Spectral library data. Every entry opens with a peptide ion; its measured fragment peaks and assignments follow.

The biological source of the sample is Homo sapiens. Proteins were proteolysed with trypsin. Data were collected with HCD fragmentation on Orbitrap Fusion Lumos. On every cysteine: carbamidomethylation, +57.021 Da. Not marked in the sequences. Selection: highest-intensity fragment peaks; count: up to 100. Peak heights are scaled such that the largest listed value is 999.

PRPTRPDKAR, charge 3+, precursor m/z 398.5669
(110.071, 158)
(112.087, 137) [imm(R-NH3)]
(113.071, 157)
(115.087, 219)
(116.071, 68)
(120.081, 58)
(127.087, 33)
(129.066, 41)
(129.102, 999)
(130.086, 101)
(131.082, 36)
(136.076, 80)
(139.087, 34)
(140.082, 136)
(141.102, 79)
(143.082, 34)
(147.113, 64)
(155.082, 38)
(155.118, 27)
(156.077, 25)
(157.097, 41)
(157.108, 59) [y1-H2O]
(158.092, 66) [y1-NH3]
(165.103, 25)
(167.082, 30)
(167.118, 37)
(169.097, 47)
(171.113, 43) [internal PT-CO]
(175.119, 568) [y1]
(177.102, 25)
(178.264, 54)
(181.097, 34) [internal PT-H2O]
(185.093, 34) [internal PD-CO]
(185.103, 231)
(186.124, 48)
(194.129, 112)
(195.113, 146)
(198.124, 27)
(199.108, 71) [internal PT]
(209.092, 38)
(209.140, 33)
(212.139, 62)
(213.087, 55) [internal PD]
(218.150, 24)
(222.124, 29)
(226.119, 63)
(226.155, 31)
(237.135, 141) [b2-NH3]
(240.134, 54)
(244.166, 51)
(246.156, 86) [y2]
(254.161, 365) [b2]
(257.198, 22)
(258.144, 25)
(272.172, 27)
(283.674, 28)
(290.688, 27)
(293.669, 58) [y5(2+)]
(296.172, 28) [b5-NH3(2+)]
(304.685, 122) [b5(2+)]
(313.186, 32)
(338.183, 55)
(338.965, 23)
(352.981, 34)
(355.208, 59) [internal RPT]
(357.224, 35) [y3-NH3]
(360.875, 35)
(366.217, 33) [y9(3+)]
(374.251, 473) [y3]
(374.731, 30)
(378.555, 44)
(378.887, 57)
(382.953, 28)
(387.218, 27)
(392.563, 37) [prec-H2O(3+)]
(392.892, 241) [prec-NH3(3+)]
(393.226, 246) [prec-NH3(3+)+i]
(410.725, 202) [b7(2+)]
(432.218, 32)
(451.277, 26)
(452.261, 39) [b4]
(461.766, 24) [y8-H2O(2+)]
(462.257, 139) [y8-NH3(2+)]
(469.288, 90)
(470.769, 535) [y8(2+)]
(472.251, 27) [y4-NH3]
(474.773, 60) [b8(2+)]
(489.278, 71) [y4]
(496.295, 37)
(510.291, 45) [b9(2+)]
(518.804, 39)
(519.298, 105)
(531.796, 48)
(540.307, 54) [y9-NH3(2+)]
(566.339, 51)
(567.288, 99) [internal PTRPD]
(569.302, 47) [y5-NH3]
(586.330, 252) [y5]
(591.335, 46) [b5-NH3]
(640.316, 23)
Match confidence: very strong, 99%

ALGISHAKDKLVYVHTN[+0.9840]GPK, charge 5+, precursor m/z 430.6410
(157.134, 999) [a2]
(159.113, 71)
(166.061, 42)
(169.097, 35)
(169.134, 34)
(171.113, 142)
(173.092, 77)
(173.129, 116)
(175.119, 301)
(178.261, 856)
(183.113, 39)
(185.092, 38)
(185.129, 201) [b2]
(185.165, 98)
(187.108, 37)
(195.088, 38)
(197.104, 97)
(197.129, 51)
(199.181, 36)
(200.140, 73)
(201.123, 93)
(204.135, 36)
(207.088, 44)
(208.072, 62)
(209.104, 87)
(213.087, 76)
(213.160, 68)
(221.128, 42)
(225.086, 34)
(225.098, 399)
(226.118, 48)
(226.155, 88) [y2-H2O]
(235.144, 143)
(239.114, 38)
(240.134, 39) [internal GIS-H2O]
(242.150, 39) [b3]
(244.129, 57)
(244.166, 180) [y2]
(246.124, 106)
(249.124, 48)
(258.145, 42) [internal GIS]
(260.197, 82)
(263.139, 60)
(272.172, 65)
(274.119, 57)
(278.127, 34) [internal SHA-H2O]
(296.136, 132) [internal SHA]
(301.188, 560) [y3]
(327.665, 92) [y6(2+)]
(334.181, 34)
(338.181, 39) [internal ISH]
(343.210, 40)
(354.142, 87) [internal HTN[+0.9840]]
(359.029, 151)
(360.030, 234)
(361.027, 259)
(372.225, 37) [internal KDK]
(375.237, 57)
(377.198, 57) [y7(2+)]
(382.216, 44)
(390.722, 45)
(395.205, 40) [internal GISH]
(400.198, 60) [internal YVH]
(402.211, 98)
(407.266, 42)
(416.215, 170) [y4]
(419.238, 76)
(438.248, 51)
(442.244, 43)
(443.263, 47) [internal AKDK]
(450.255, 61)
(458.729, 40) [y8(2+)]
(459.232, 47) [y8(2+)+i]
(466.240, 57)
(466.769, 51)
(482.307, 55)
(499.260, 71)
(517.263, 223) [y5]
(521.792, 39)
(538.336, 44)
(539.260, 44)
(540.321, 46)
(547.299, 65)
(565.308, 43)
(586.217, 146)
(599.325, 82)
(616.273, 45)
(636.312, 99) [y6-H2O]
(654.324, 241) [y6]
(655.419, 59)
(656.025, 41)
(676.345, 77)
(735.384, 44) [y7-H2O]
(747.379, 57)
(748.395, 100)
(753.394, 110) [y7]
(762.428, 37)
(771.405, 101)
(916.459, 121) [y8]
(1015.521, 38) [y9]
Match confidence: very strong, 99%

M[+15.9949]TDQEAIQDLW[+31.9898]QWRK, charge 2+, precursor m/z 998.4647
(157.097, 68)
(159.092, 64) [imm(W)]
(167.081, 58)
(175.119, 249)
(178.262, 690)
(185.092, 172) [b2-CH4SO]
(211.144, 57)
(221.095, 126) [a2]
(226.082, 55)
(226.155, 65)
(227.066, 54)
(227.103, 55)
(231.079, 62) [b2-H2O]
(240.134, 74)
(241.082, 104)
(242.149, 59) [internal IQ]
(244.092, 261) [internal DQ]
(249.090, 402) [b2]
(258.108, 147) [internal QE]
(282.108, 78)
(300.119, 65) [b3-CH4SO]
(302.080, 82)
(303.214, 312) [y2]
(312.119, 64)
(313.187, 51) [internal AIQ]
(317.145, 68)
(327.130, 84) [internal TDQ-H2O]
(329.146, 110) [internal QEA]
(345.140, 83) [internal TDQ]
(346.107, 104) [b3-H2O]
(355.125, 52) [internal DQE-H2O]
(357.177, 122) [internal IQD]
(361.198, 82)
(363.133, 66)
(364.117, 225) [b3]
(373.135, 133) [internal DQE]
(381.144, 181)
(427.147, 80)
(428.177, 108) [b4-CH4SO]
(428.213, 67) [internal AIQD]
(444.172, 127) [internal DQEA]
(471.249, 64) [internal QWR]
(472.267, 61) [y3-NH3]
(489.257, 218)
(489.294, 274) [y3]
(492.176, 228) [b4]
(539.210, 57)
(545.216, 55)
(557.220, 84) [b5-CH4SO]
(575.248, 53) [internal QDLW[+31.9898]]
(582.314, 54)
(583.301, 78)
(593.220, 58) [a5]
(599.342, 85) [y4-H2O]
(600.326, 192) [y4-NH3]
(603.209, 73) [b5-H2O]
(604.314, 161)
(604.815, 162)
(610.248, 72)
(617.352, 999) [y4]
(621.218, 259) [b5]
(628.257, 121) [b6-CH4SO]
(647.233, 70)
(655.330, 128)
(657.220, 63)
(672.359, 73)
(674.245, 99) [b6-H2O]
(675.231, 74) [b6-NH3]
(692.255, 172) [b6]
(707.324, 59)
(805.339, 53) [b7]
(816.912, 53) [y12(2+)]
(817.407, 73) [y12(2+)+i]
(820.409, 100)
(835.420, 430) [y5]
(930.491, 55)
(935.435, 55)
(948.505, 572) [y6]
(962.457, 181)
(966.464, 96) [prec-CH4SO(2+)]
(980.455, 52)
(1045.514, 75) [y7-H2O]
(1046.501, 77) [y7-NH3]
(1063.526, 400) [y7]
(1156.558, 65)
(1173.577, 104) [y8-H2O]
(1174.567, 177) [y8-NH3]
(1176.576, 100)
(1191.589, 830) [y8]
(1247.615, 104)
(1286.657, 64) [y9-H2O]
(1287.650, 80) [y9-NH3]
(1304.672, 449) [y9]
(1358.686, 84) [y10-NH3]
(1375.710, 561) [y10]
(1486.728, 75)
(1504.747, 318) [y11]
(1615.786, 73) [y12-NH3]
(1632.808, 119) [y12]
(1747.830, 87) [y13]
Match confidence: strong, 90%